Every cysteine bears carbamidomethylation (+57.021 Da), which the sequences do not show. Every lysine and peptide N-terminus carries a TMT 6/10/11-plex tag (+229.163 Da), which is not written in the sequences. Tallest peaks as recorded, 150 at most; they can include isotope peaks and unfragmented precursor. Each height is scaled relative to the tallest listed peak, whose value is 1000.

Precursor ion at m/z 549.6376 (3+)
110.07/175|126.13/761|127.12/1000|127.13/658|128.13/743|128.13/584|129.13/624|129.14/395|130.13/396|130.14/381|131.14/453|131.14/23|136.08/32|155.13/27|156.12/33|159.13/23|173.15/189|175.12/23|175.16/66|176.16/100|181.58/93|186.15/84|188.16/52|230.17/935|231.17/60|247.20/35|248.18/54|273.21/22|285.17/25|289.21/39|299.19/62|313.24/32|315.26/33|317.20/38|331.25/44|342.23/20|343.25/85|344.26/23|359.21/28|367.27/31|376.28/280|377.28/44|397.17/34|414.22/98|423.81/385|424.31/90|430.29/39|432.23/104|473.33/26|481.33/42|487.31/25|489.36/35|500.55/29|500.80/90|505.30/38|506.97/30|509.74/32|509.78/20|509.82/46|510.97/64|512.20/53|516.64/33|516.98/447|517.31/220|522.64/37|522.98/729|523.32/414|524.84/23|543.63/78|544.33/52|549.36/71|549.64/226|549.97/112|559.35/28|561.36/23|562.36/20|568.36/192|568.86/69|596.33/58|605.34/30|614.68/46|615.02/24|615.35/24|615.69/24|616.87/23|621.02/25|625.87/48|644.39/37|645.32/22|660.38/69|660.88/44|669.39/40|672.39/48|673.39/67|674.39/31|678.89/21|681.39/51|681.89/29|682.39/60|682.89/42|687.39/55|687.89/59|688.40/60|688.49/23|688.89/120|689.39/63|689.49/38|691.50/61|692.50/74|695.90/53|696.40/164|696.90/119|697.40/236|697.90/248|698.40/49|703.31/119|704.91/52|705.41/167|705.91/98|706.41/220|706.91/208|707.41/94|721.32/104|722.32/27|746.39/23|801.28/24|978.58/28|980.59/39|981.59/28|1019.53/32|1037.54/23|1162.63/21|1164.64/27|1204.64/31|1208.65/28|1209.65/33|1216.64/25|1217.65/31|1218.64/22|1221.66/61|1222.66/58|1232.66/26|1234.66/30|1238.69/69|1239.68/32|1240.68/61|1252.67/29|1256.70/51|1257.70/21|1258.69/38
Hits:
1. S[+79.9663]DSSDLKK (60%)
2. SDS[+79.9663]SDLKK (30%)
3. SDSS[+79.9663]DLKK (5%)
Positional isomers that this scan does not fully resolve.
Protein: H/ACA ribonucleoprotein complex subunit 4, putative (PF3D7_1417500, Q8ILS0)
Location: 453-460
Observed mass: 1645.891 Da
Matched peaks (top candidate): reporter 126.13; reporter 127.12; reporter 127.13; reporter 128.13; reporter 128.13; reporter 129.13; reporter 129.14; reporter 130.13; reporter 130.14; reporter 131.14; reporter 131.14; intact tag 230.17; intact tag 13C 231.17; y2++ 367.27; y1+ 376.28; y1+ 13C 377.28; b1+ 397.17; b2-H3PO4+ 414.22; y3++ 423.81; y3++ 13C 424.31; y4++ 481.33; b2+ 512.20; precursor-H3PO4+++ 516.98; precursor-H3PO4+++ 13C 517.31; y5++ 524.84; precursor-H2O+++ 543.63; precursor+++ 549.64; precursor+++ 13C 549.97; y6-H2O++ 559.35; y6++ 568.36; y6++ 13C 568.86; y7-H2O++ 616.87; y7++ 625.87; b5-H3PO4+ 703.31; b5+ 801.28

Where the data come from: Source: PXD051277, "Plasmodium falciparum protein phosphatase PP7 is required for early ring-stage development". The origin of the sample is Plasmodium falciparum 3D7. Sample conditions: strain: 3D7 DiCre PP7-HA:loxP; material: schizonts (saponin-lysed parasite pellet); medium: RPMI 1640 with Albumax II in human erythrocytes; extract: SMOAC phosphopeptide enrichment, basic reversed-phase fractionation; tmt channels: vehicle (DMSO) vs rapamycin-induced PP7 disruption, 5 each; fraction: fraction 4. The peptides come from proteins digested with trypsin. Acquisition details: instrument Orbitrap Eclipse, fragmentation HCD.